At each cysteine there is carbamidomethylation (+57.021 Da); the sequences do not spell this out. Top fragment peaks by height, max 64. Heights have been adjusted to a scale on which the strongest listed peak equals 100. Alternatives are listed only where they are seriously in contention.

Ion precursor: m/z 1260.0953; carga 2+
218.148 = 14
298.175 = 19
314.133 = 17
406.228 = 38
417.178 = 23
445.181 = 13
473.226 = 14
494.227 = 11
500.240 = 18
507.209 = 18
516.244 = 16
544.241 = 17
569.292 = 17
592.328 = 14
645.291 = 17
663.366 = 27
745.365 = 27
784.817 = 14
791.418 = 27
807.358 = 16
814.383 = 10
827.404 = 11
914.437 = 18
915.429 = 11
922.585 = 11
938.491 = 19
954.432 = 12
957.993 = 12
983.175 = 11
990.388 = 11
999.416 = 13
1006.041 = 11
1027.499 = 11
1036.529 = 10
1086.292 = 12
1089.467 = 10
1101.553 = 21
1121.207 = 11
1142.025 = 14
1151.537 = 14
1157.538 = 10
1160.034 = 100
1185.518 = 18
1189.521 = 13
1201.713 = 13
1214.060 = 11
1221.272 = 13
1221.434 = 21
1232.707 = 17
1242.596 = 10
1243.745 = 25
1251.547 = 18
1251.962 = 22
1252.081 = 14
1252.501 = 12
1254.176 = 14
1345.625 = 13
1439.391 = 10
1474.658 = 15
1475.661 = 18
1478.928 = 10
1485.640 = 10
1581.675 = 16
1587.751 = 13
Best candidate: SLPSEMVSTIEDEYFQASVSTAK
Confidence: near certain
Not ruled out: none close
Monoisotopic mass: 2518.1785 Da | Precursor mass error: -1.0 ppm | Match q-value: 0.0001 | Neutral mass: 2518.176 Da
Marked peaks: {"218.148": "y2", "298.175": "b3", "314.133": "internal PSE", "406.228": "y4", "544.241": "internal PSEMV", "592.328": "y6", "645.291": "b6", "663.366": "y7", "791.418": "y8", "914.437": "b9-H2O", "938.491": "y9", "1027.499": "b10-H2O", "1101.553": "y10", "1160.034": "y21++", "1345.625": "y12", "1474.658": "y13", "1475.661": "y13 isotope", "1581.675": "b14", "1587.751": "y14"}

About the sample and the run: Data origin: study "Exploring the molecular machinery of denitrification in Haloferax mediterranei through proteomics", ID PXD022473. The sample under study is from Haloferax mediterranei ATCC 33500. Sample details: strain: R-4 (ATCC 33500); material: membrane fraction (detergent micelles); genotype: wild type; treatment: anaerobic with 50 mM nitrate (denitrifying); time: 6 days anaerobic incubation; medium: 20% salt water with 0.5% yeast extract; extract: Triton X-100 solubilised membrane proteins; method: reversed-phase peptide LC, positive ESI QTOF, Auto MS/MS. For digestion, trypsin was used. Spectra were acquired by CID fragmentation.